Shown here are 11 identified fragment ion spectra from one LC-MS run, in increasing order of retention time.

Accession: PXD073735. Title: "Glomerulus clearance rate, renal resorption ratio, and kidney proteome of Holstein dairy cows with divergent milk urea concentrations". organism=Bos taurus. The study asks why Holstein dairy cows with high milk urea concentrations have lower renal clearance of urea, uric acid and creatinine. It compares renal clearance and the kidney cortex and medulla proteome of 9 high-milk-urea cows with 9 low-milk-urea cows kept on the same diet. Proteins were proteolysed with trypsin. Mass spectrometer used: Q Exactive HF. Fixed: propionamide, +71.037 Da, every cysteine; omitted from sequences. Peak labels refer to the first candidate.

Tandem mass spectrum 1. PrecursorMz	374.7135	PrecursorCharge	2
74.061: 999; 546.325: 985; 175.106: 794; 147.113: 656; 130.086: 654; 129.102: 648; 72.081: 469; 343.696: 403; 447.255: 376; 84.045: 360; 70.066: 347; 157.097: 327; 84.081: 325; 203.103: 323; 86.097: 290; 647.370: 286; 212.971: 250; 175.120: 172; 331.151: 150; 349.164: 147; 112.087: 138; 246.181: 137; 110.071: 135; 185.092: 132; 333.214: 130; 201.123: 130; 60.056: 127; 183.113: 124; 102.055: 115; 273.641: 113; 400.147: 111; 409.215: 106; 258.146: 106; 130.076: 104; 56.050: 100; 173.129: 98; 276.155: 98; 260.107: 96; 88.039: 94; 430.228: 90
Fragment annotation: {"V immonium": 72.081, "a1": 74.061, "K-NH3 immonium": 84.081, "y1-H2O": 129.102, "y1-NH3": 130.086, "y1": 147.113, "internal-TV-CO": 173.129, "a2": 175.106, "internal-TV-H2O": 183.113, "b2-H2O": 185.092, "internal-TV": 201.123, "b2": 203.103, "y2": 246.181, "y3": 333.214, "y4-NH3": 430.228, "y4": 447.255, "y5": 546.325, "y6": 647.370}
ID: TTVNSVK - firm
Error: -0.3 ppm
Share of listed intensity explained: 65%
Order not fixed by the main ion series: none

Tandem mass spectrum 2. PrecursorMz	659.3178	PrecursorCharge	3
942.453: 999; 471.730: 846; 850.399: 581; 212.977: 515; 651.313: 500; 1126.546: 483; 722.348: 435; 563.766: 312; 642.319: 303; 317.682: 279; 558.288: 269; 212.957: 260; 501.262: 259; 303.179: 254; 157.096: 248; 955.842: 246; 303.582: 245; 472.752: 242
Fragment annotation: {"y9^2": 471.730, "y4": 501.262, "y5": 558.288, "y11^2": 563.766, "b6": 651.313, "b7": 722.348, "b8": 850.399, "y9": 942.453, "y11": 1126.546}
ID: IHGEDVAQPSPGTEGPQEK - good
Error: +1.7 ppm
Share of listed intensity explained: 64%
Order not fixed by the main ion series: I1-V6, P9-S10, P11-E14, P16-K19

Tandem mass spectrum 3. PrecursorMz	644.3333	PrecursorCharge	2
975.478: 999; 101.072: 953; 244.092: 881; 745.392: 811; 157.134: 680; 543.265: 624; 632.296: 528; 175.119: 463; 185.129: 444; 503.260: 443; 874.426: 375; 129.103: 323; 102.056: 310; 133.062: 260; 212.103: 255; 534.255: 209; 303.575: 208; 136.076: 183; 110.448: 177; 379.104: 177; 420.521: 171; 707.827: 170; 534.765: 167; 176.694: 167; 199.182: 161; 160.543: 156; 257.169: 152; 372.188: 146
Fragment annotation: {"Q immonium": 101.072, "E immonium": 102.056, "a2": 157.134, "y1": 175.119, "b2": 185.129, "y4": 503.260, "y9-H2O^2": 543.265, "y5": 632.296, "y6": 745.392, "y7": 874.426, "y8": 975.478}
ID: ALQTELEEAQR - firm
Error: +4.2 ppm
Share of listed intensity explained: 63%
Order not fixed by the main ion series: A1-L2, E8-Q10

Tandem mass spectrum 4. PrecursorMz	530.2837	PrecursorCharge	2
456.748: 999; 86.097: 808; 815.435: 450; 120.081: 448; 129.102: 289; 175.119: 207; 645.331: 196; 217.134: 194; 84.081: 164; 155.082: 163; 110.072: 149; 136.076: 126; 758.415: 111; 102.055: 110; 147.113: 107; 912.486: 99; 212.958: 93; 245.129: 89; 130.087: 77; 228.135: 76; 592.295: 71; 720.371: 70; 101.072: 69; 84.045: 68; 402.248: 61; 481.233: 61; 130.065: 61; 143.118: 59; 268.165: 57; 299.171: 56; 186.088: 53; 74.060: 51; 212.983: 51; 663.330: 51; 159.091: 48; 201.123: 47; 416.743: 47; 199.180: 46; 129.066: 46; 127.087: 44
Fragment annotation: {"E-H2O immonium": 84.045, "L/I immonium": 86.097, "E immonium": 102.055, "F immonium": 120.081, "internal-PG-CO": 127.087, "internal-PG": 155.082, "y1": 175.119, "a2": 217.134, "internal-LN": 228.135, "b2": 245.129, "internal-PGL": 268.165, "y3": 402.248, "y8^2": 456.748, "y5": 645.331, "y6": 758.415, "y7": 815.435, "y8": 912.486}
ID: FPGLNENLR - firm
Error: +1.8 ppm
Share of listed intensity explained: 69%
Order not fixed by the main ion series: N5-E6, N7-L8

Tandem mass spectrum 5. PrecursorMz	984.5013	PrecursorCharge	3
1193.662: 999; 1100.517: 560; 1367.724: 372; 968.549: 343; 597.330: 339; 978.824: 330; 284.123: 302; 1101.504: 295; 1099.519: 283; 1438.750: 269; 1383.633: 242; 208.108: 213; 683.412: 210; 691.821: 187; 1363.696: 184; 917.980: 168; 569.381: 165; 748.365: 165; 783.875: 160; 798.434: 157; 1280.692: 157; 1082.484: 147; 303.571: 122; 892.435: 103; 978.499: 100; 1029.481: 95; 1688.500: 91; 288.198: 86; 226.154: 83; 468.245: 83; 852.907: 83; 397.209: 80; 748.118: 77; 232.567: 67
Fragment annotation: {"b2-H2O": 208.108, "internal-PGE": 284.123, "y2": 288.198, "internal-PGEI": 397.209, "internal-PGEIA": 468.245, "y5": 569.381, "y11^2": 597.330, "y6": 683.412, "b14-H2O^2": 691.821, "b15-H2O^2": 748.365, "b16-H2O^2": 783.875, "y7": 798.434, "y18^2": 917.980, "y9": 968.549, "precursor-H2O^3": 978.499, "precursor-NH3^3": 978.824, "b10-NH3": 1029.481, "b11-H2O": 1099.519, "b11-NH3": 1100.517, "y11": 1193.662, "y12": 1280.692, "y27^2": 1363.696, "y13": 1367.724, "b14-NH3": 1383.633, "y14": 1438.750}
ID: QPPGVQQSHSAPGEIASSPQGLDNPALLR - good
Error: -2.6 ppm
Share of listed intensity explained: 85%
Order not fixed by the main ion series: Q1-P2, P3-A11, P12-I15, P19-Q20, G21-L22, P25-L27, L28-R29

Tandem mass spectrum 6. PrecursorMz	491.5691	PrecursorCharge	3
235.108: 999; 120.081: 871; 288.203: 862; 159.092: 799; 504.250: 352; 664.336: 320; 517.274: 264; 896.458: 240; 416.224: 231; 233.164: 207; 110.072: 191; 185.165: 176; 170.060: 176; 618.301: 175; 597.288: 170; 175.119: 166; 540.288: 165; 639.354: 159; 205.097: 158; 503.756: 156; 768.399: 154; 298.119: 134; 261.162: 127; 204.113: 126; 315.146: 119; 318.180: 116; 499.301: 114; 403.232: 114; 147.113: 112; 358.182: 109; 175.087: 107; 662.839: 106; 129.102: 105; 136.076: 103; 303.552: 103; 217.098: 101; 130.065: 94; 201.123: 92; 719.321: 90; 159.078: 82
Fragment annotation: {"H immonium": 110.072, "F immonium": 120.081, "W immonium": 159.092, "y1": 175.119, "a2": 235.108, "y2": 288.203, "internal-WQ": 315.146, "y3": 403.232, "y8-H2O^2": 503.756, "y8-NH3^2": 504.250, "y4": 540.288, "y9-NH3^2": 597.288, "y5": 639.354, "y6": 768.399, "y7": 896.458}
ID: DFWQQEVHDIR - firm
Error: +0.7 ppm
Share of listed intensity explained: 61%
Order not fixed by the main ion series: D1-Q4

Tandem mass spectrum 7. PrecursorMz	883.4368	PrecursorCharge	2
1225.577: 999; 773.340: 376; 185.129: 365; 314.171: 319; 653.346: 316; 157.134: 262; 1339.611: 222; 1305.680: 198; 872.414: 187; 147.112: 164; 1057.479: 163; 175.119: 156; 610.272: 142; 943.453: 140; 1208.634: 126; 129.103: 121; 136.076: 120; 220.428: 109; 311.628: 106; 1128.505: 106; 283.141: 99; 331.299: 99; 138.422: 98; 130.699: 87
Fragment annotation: {"Y immonium": 136.076, "a2": 157.134, "y1": 175.119, "b2": 185.129, "internal-NPA": 283.141, "b3": 314.171, "y4": 610.272, "y5": 773.340, "y6": 872.414, "y7": 943.453, "y8": 1057.479, "y9": 1128.505, "y10": 1225.577, "y11": 1339.611}
ID: AIELNPANAVYFCNR - firm
Error: -1.5 ppm
Share of listed intensity explained: 72%
Order not fixed by the main ion series: A1-I2, F12-N14

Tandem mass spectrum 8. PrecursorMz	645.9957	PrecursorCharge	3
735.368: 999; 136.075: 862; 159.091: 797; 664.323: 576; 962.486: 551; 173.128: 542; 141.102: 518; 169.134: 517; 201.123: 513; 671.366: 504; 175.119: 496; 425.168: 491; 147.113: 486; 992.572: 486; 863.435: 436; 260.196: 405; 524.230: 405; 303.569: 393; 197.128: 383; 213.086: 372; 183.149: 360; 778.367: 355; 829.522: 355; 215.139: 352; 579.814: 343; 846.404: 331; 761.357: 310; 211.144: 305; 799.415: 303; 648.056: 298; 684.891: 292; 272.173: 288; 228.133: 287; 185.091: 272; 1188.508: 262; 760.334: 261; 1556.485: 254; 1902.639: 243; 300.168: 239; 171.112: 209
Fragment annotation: {"y1": 147.113, "b2-H2O": 213.086, "y2": 260.196, "y11^2": 579.814, "y6": 664.323, "y7-CH4SO": 671.366, "y7": 735.368, "b7": 778.367, "y8-NH3": 846.404, "y8": 863.435, "y9": 962.486}
ID: ETETVFAPVVQAGM(+15.99)EALK - good
Error: -0.3 ppm
Share of listed intensity explained: 32%
Order not fixed by the main ion series: E1-A7, P8-V9, G13-A16

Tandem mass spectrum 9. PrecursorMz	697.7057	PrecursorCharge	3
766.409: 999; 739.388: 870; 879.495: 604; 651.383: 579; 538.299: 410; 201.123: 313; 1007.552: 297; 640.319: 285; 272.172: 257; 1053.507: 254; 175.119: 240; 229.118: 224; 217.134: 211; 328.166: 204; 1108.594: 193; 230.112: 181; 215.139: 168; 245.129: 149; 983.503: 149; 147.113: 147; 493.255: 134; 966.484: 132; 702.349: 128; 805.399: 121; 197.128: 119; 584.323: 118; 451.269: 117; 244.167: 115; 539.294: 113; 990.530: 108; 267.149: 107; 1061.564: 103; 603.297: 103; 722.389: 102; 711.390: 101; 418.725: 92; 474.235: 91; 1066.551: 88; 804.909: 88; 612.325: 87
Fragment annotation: {"y1": 175.119, "internal-VP": 197.128, "internal-LS": 201.123, "internal-PF-CO": 217.134, "internal-LD": 229.118, "internal-TQ": 230.112, "internal-PF": 245.129, "b7^2": 418.725, "y3": 451.269, "internal-PFTQ": 474.235, "b4": 493.255, "y4": 538.299, "a5": 612.325, "b5": 640.319, "y5": 651.383, "internal-PFTQLD": 702.349, "a6": 711.390, "b6": 739.388, "y6": 766.409, "y7": 879.495, "b8-NH3": 966.484, "b8": 983.503, "y8-NH3": 990.530, "y8": 1007.552, "b9-H2O": 1066.551, "y9": 1108.594}
ID: LNQHFVPFTQLDLSYLR - firm
Error: +0.2 ppm
Share of listed intensity explained: 78%
Order not fixed by the main ion series: L1-H4, Y15-L16

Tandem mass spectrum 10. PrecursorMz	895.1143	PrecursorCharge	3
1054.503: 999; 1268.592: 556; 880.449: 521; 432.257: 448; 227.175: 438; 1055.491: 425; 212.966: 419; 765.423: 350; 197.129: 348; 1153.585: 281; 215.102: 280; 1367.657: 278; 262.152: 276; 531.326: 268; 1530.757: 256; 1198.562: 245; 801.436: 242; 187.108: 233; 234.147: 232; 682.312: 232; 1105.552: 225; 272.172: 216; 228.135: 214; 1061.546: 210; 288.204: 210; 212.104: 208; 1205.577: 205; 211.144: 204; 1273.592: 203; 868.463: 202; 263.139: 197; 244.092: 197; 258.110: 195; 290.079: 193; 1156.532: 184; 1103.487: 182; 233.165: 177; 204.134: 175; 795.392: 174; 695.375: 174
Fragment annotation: {"internal-VD-CO": 187.108, "internal-VD": 215.102, "b2": 227.175, "internal-VQ": 228.135, "internal-QE": 258.110, "y2": 262.152, "internal-YV": 263.139, "internal-CD": 290.079, "y4": 432.257, "y5": 531.326, "y7": 765.423, "y8": 880.449, "y9": 1054.503, "y10": 1153.585, "y11": 1268.592, "y12": 1367.657, "b14": 1530.757}
ID: ILVEGVGEVQEYVDVCDYAVGLSR - good
Error: -0.0 ppm
Share of listed intensity explained: 53%
Order not fixed by the main ion series: V3-Y12, Y18-A19, G21-L22, S23-R24

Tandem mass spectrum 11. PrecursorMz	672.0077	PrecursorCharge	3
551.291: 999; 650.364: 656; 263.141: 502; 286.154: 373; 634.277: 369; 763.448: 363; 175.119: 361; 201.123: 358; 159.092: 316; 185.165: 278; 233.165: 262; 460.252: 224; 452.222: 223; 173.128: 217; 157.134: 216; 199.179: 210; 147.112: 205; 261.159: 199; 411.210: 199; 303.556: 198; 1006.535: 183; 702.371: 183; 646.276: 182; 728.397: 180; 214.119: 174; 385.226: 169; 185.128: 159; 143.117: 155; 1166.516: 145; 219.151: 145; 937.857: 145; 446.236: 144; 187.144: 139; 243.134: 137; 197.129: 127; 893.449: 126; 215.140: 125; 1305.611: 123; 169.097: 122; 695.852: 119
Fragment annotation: {"W immonium": 159.092, "y1": 175.119, "b2": 286.154, "b3": 385.226, "y3": 452.222, "y4": 551.291, "y5": 650.364, "y6": 763.448, "b7": 893.449, "y9": 1006.535}
ID: VWVMYTLDGGELVVNYR - firm
Error: -0.8 ppm
Share of listed intensity explained: 39%
Order not fixed by the main ion series: V1-W2, M4-L7, G9-E11, N15-Y16